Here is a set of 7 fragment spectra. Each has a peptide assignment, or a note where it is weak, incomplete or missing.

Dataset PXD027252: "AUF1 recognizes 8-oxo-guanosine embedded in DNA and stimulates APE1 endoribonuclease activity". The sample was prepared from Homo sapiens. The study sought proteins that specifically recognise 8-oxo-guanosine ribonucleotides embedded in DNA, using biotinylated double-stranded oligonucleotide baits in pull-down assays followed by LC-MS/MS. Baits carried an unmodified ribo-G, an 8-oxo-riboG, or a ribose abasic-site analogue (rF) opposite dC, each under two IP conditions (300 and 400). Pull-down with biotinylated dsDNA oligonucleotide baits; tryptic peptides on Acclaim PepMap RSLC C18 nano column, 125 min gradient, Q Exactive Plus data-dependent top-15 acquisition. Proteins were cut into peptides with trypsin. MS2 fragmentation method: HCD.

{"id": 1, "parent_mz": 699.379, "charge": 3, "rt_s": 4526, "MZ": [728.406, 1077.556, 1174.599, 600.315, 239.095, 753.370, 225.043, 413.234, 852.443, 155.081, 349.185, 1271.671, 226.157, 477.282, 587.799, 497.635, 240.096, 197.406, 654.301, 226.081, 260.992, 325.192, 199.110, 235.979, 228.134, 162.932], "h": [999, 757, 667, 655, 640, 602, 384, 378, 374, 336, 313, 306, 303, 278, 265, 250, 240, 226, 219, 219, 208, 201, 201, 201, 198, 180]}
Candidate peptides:
  KPPGPPPGPPPPQVVQMYGR: fairly high, 90%
Interpreted peaks: [(654.301, "y5"), (753.370, "y6"), (852.443, "y7"), (1077.556, "y9"), (1174.599, "y10"), (587.799, "y10++"), (1271.671, "y11"), (226.157, "b2"), (477.282, "b5"), (728.406, "b8"), (413.234, "b9++"), (155.081, "internal PG"), (228.134, "internal QV"), (349.185, "internal PPGP")]

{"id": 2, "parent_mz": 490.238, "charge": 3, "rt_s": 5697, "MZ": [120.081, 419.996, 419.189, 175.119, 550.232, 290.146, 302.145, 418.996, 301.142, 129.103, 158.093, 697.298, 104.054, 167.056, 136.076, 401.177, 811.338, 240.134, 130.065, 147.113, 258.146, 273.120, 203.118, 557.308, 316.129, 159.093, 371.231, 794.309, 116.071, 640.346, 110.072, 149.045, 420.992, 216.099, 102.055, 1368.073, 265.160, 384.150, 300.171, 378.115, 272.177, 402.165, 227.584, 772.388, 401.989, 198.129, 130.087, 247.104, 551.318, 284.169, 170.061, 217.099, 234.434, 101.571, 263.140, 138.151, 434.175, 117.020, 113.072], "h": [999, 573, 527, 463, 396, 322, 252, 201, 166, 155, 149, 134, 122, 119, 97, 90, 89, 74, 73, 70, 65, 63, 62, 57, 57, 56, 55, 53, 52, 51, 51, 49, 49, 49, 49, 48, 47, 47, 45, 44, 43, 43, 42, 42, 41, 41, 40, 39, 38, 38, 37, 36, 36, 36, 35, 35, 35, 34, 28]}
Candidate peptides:
  KEWLTNFMEDR: high, 99%
Interpreted peaks: [(175.119, "y1"), (290.146, "y2"), (419.189, "y3"), (550.232, "y4"), (697.298, "y5"), (811.338, "y6"), (258.146, "b2"), (557.308, "b4"), (158.093, "y1-NH3"), (273.120, "y2-NH3"), (401.177, "y3-H2O"), (402.165, "y3-NH3"), (794.309, "y6-NH3"), (240.134, "b2-H2O"), (640.346, "b5-H2O"), (216.099, "internal TN"), (272.177, "internal WL-CO"), (300.171, "internal WL"), (316.129, "internal EW"), (102.055, "imm. E"), (104.054, "imm. M"), (120.081, "imm. F"), (159.093, "imm. W")]

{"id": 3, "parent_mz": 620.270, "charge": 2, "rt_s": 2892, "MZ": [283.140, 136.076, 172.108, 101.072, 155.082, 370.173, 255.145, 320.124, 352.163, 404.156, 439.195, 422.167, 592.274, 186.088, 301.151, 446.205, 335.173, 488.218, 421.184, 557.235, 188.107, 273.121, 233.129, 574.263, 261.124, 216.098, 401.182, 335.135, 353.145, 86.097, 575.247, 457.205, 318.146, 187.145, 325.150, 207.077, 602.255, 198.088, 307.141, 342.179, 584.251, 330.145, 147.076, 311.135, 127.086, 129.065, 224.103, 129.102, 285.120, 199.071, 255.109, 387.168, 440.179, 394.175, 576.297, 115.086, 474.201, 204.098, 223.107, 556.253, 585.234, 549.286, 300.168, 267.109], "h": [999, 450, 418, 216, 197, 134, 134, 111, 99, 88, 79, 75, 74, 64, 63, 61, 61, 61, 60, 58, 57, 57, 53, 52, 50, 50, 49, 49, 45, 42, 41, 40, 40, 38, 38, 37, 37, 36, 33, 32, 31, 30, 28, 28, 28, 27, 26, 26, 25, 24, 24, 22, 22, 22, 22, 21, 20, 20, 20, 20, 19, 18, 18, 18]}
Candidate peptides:
  SANGSDDKASC(cam)K: fairly high, 90%
Interpreted peaks: [(307.141, "y2"), (394.175, "y3"), (273.121, "b3"), (330.145, "b4"), (129.102, "y1-H2O"), (255.109, "b3-H2O")]

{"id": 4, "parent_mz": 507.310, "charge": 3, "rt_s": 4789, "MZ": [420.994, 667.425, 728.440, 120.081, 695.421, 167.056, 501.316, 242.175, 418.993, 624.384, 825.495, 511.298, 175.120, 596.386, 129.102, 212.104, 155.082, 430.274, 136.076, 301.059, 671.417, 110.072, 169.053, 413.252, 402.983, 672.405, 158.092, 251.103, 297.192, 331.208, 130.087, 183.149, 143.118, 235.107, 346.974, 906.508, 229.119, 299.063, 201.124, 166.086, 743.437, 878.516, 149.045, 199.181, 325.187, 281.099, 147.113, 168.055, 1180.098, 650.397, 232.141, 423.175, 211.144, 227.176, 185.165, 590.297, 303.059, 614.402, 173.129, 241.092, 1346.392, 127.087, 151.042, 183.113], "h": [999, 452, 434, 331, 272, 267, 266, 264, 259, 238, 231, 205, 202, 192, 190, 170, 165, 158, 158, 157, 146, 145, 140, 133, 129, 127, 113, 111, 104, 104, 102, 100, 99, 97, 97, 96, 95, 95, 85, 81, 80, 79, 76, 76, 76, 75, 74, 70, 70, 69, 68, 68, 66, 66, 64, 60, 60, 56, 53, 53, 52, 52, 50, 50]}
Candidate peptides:
  RPSLGLAPGGLAVVGR: high, 99%
Interpreted peaks: [(175.120, "y1"), (232.141, "y2"), (331.208, "y3"), (430.274, "y4"), (501.316, "y5"), (614.402, "y6"), (671.417, "y7"), (728.440, "y8"), (825.495, "y9"), (413.252, "y9++"), (511.298, "b5"), (624.384, "b6"), (695.421, "b7"), (906.508, "b10"), (158.092, "y1-NH3"), (596.386, "a6"), (667.425, "a7"), (878.516, "a10"), (212.104, "internal PGG"), (325.187, "internal PGGL")]

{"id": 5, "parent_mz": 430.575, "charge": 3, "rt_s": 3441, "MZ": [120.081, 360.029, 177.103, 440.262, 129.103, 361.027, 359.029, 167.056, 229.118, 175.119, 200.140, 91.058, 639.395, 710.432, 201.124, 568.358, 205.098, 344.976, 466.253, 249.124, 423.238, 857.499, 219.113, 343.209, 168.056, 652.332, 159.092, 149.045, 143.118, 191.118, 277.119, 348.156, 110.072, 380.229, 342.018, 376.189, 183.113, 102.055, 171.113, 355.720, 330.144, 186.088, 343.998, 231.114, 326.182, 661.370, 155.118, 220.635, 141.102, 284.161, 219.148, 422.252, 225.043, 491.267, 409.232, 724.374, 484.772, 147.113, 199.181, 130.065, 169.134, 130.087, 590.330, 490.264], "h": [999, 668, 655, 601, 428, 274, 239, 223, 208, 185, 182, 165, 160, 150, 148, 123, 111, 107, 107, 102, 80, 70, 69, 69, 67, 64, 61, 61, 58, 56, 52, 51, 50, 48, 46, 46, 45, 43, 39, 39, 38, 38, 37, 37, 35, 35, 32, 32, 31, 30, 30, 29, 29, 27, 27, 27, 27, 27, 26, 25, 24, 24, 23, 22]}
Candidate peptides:
  GFVEFAAKPPAR: high, 99%
Interpreted peaks: [(175.119, "y1"), (343.209, "y3"), (440.262, "y4"), (220.635, "y4++"), (568.358, "y5"), (639.395, "y6"), (710.432, "y7"), (355.720, "y7++"), (857.499, "y8"), (205.098, "b2"), (326.182, "y3-NH3"), (422.252, "y4-H2O"), (423.238, "y4-NH3"), (484.772, "y9-H2O++"), (177.103, "a2"), (191.118, "internal FA-CO"), (200.140, "internal AK"), (201.124, "internal VE-CO"), (219.113, "internal FA"), (229.118, "internal VE"), (249.124, "internal EF-CO"), (277.119, "internal EF"), (330.144, "internal EFA-H2O"), (348.156, "internal EFA"), (376.189, "internal FVE"), (102.055, "imm. E"), (120.081, "imm. F")]

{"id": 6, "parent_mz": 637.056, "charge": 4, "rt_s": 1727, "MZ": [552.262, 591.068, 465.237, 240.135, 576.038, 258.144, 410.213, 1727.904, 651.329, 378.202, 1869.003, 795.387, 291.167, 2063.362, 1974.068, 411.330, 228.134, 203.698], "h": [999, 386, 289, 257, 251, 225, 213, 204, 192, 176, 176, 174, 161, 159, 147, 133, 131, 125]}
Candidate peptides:
  GTVM(ox)VGKPSSHSQYTSSGSVSSSGSK: fairly high, 90%
Interpreted peaks: [(291.167, "y3"), (378.202, "y4"), (465.237, "y5"), (552.262, "y6"), (651.329, "y7"), (795.387, "y9"), (258.144, "b3"), (240.135, "b3-H2O")]

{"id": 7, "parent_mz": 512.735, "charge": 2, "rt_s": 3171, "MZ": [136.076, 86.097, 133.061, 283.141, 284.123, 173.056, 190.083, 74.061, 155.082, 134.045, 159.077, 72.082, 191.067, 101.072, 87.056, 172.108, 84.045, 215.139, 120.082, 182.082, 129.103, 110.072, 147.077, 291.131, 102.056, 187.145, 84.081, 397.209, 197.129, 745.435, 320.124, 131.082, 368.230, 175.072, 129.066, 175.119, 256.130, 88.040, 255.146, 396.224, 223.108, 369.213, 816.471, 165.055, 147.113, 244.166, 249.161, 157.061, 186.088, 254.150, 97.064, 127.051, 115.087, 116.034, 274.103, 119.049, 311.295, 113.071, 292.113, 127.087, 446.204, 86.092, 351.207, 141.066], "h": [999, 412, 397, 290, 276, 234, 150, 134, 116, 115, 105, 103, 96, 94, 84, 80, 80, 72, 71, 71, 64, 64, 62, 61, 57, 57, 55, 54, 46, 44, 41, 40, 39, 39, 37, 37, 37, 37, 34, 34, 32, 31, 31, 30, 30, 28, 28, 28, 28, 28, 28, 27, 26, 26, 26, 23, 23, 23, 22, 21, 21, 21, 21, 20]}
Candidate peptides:
  APDSSSEFGK: medium, 80%
Interpreted peaks: [(147.113, "y1"), (351.207, "y3"), (284.123, "b3"), (129.103, "y1-H2O"), (256.130, "a3"), (84.045, "imm. E-H2O"), (84.081, "imm. K-NH3"), (88.040, "imm. D"), (102.056, "imm. E"), (120.082, "imm. F")]